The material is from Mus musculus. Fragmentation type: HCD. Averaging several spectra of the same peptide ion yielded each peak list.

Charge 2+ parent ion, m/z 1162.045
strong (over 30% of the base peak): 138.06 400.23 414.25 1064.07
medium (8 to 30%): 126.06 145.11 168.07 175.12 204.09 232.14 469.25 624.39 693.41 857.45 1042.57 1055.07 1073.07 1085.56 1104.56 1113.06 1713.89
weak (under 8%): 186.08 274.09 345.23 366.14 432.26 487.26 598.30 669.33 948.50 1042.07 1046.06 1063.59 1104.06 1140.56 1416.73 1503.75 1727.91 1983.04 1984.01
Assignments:
414.25 b3-H3PO4
400.23 y4
1042.57 y9-H3PO4
232.14 b1
1113.06 parent-H3PO4^2+
1085.56 b10-H3PO4
469.25 y5-H3PO4
1713.89 y16-H3PO4
145.11 tag ion
624.39 b5-H3PO4
857.45 y16-H3PO4^2+
175.12 y1
345.23 b2
669.33 y7-H3PO4
1503.75 y14-H3PO4
598.30 y6-H3PO4
1416.73 y13-H3PO4
1140.56 y9
Potential peptides:
1. (itraq4)-SLS(ph)PLSGTTDTK(itraq4)AES(ph)PAGR (secure)
Elemental formula: C85[13C]6H157N25[15N]2O39P2 | Theoretical neutral mass: 2322.0749 Da | Explained intensity: 49% | Cleavages seen: 5 of 18 | Source protein: Apoptotic chromatin condensation inducer in the nucleus (Acin1, Q9JIX8) | Order not fixed by the main ion series: S3-D10, T11-S15, P16-G18